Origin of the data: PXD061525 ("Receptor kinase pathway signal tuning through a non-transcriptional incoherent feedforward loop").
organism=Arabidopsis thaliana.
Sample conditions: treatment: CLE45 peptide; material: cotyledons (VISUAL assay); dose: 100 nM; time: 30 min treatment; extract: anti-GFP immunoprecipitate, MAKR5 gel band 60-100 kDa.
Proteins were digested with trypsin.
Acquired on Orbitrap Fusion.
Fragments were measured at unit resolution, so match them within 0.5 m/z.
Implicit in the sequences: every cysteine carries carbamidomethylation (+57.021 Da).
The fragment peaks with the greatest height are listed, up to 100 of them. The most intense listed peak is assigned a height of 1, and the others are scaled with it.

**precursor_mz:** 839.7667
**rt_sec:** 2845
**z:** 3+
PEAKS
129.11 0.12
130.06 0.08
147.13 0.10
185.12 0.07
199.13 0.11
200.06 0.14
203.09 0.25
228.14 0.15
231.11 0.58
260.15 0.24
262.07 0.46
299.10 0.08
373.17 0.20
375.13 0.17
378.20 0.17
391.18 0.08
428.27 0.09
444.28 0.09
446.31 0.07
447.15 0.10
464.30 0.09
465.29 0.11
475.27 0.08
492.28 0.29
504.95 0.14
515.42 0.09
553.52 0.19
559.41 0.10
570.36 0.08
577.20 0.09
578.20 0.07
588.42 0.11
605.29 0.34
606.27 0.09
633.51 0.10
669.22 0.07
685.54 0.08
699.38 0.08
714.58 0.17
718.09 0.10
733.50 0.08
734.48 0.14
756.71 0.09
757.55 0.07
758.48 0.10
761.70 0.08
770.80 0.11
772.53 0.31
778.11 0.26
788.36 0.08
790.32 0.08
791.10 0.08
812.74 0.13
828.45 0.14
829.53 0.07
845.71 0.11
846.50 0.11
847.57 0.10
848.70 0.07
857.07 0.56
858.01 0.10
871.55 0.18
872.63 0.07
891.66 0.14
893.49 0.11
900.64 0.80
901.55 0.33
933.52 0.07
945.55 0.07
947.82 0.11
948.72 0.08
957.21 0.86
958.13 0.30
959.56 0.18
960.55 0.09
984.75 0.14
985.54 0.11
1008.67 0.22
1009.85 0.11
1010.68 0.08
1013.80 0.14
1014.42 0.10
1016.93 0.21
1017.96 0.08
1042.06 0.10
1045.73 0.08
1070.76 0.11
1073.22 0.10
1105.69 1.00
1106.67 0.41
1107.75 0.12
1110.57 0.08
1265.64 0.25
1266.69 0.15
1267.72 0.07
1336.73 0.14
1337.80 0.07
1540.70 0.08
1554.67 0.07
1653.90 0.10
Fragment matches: 147.13 is y1, 260.15 is y2, 373.17 is y3, 444.28 is y4, 515.42 is y5, 685.54 is y7, 772.53 is y8, 871.55 is y9, 1008.67 is y10, 504.95 is y10^2+, 1105.69 is y11, 553.52 is y11^2+, 1265.64 is y12, 633.51 is y12^2+, 1336.73 is y13, 669.22 is y13^2+, 446.31 is y13^3+, 734.48 is y14^2+, 778.11 is y15^2+, 828.45 is y16^2+, 857.07 is y17^2+, 900.64 is y18^2+, 957.21 is y19^2+, 1013.80 is y20^2+, 1070.76 is y21^2+, 231.11 is b2, 378.20 is b3, 492.28 is b4, 605.29 is b5, 1073.22 is b21^2+, 129.11 is y1-H2O, 891.66 is y18-H2O^2+, 475.27 is b4-NH3, 788.36 is b7-NH3, 203.09 is a2, 606.27 is b5 isotope, 872.63 is y9 isotope, 1009.85 is y10 isotope, 1106.67 is y11 isotope, 1266.69 is y12 isotope, 1337.80 is y13 isotope
Candidate: TEFNILSGTSMACPHVSGLAALLK
Certainty: 99%
Close rivals: none found
Theoretical neutral mass: 2516.2767 Da
Matched intensity: 59%
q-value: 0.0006
Precursor neutral mass: 2516.278 Da
Order taken from the database: T1-E2, G18-L19